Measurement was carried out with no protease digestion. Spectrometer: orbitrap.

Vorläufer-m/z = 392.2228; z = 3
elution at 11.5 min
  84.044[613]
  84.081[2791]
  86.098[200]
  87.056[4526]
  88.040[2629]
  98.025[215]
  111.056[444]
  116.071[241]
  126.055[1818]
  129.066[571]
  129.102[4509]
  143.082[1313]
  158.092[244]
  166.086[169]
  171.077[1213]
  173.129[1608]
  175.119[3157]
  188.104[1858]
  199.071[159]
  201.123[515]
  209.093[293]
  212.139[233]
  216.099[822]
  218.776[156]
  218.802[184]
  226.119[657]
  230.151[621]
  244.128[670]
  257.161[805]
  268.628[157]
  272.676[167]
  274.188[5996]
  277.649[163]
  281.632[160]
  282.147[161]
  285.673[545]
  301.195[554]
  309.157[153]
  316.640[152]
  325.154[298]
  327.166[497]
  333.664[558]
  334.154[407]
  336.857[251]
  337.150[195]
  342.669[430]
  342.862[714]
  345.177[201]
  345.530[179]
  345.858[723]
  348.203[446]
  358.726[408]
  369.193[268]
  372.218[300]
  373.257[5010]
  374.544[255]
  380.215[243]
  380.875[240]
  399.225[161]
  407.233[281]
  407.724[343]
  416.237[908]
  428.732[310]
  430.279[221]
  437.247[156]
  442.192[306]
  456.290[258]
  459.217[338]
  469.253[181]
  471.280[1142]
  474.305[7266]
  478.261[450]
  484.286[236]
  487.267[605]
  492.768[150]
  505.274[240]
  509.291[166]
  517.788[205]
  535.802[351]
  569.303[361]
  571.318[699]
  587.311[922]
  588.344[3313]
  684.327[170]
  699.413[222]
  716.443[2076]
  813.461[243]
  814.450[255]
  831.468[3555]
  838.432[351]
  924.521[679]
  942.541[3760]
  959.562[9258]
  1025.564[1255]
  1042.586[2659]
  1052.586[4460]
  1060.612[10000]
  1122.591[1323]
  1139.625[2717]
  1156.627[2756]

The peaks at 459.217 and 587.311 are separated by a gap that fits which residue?
A difference of 128.094 is observed; it matches lysine (K), residue mass 128.095.

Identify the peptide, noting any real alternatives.
NTKDKNTVVR
Reliability: near certain

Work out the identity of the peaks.
- y1, 175.12
- y2, 274.19
- y3, 373.26
- y4, 474.31
- y5, 588.34
- y6, 716.44
- y6²⁺, 358.73
- y7, 831.47
- y7²⁺, 416.24
- y8, 959.56
- y9, 1060.61
- b2, 216.10
- b4, 459.22
- b5, 587.31
- y1-NH3, 158.09
- y2-NH3, 257.16
- y4-H2O, 456.29
- y5-NH3, 571.32
- y5-H2O²⁺, 285.67
- y6-NH3, 699.41
- y7-H2O, 813.46
- y7-NH3, 814.45
- y7-H2O²⁺, 407.23
- y7-NH3²⁺, 407.72
- y8-NH3, 942.54
- y8-H2O²⁺, 471.28
- b2-NH3, 199.07
- b3-NH3, 327.17
- b4-NH3, 442.19
- b5-H2O, 569.30
- b6-NH3, 684.33
- b6-NH3²⁺, 342.67
- a1, 87.06
- a2, 188.10
- int(TV-CO), 173.13
- int(TV), 201.12
- int(TK-H2O), 212.14
- int(TK), 230.15
- int(KD), 244.13
- int(TKD), 345.18
- immonium K-NH3, 84.08
- immonium D, 88.04